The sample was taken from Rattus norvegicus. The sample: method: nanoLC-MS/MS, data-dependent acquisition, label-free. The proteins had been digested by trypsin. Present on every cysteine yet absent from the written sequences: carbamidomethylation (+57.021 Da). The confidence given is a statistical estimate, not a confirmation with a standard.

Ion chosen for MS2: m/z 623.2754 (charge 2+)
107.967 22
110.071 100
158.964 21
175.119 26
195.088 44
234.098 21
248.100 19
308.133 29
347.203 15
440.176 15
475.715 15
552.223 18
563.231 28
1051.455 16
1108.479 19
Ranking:
1. HGGPFCAGDATR: 0.90
Modified residues: only the fixed ones | Precursor mass error: +0.5 ppm | Explained intensity: 59% | Protein match: Complement factor properdin (Cfp, A0ABZ3NNK5) | Protein positions: 315-326 | Precursor neutral mass: 1244.536 Da | Order not shown by the fragments: G3-D9, A10-T11
Fragment assignments: 110.07 immonium H, 175.12 y(1), 195.09 b(2), 234.10 b(3)-H2O, 347.20 y(3), 1051.46 y(10), 1108.48 y(11)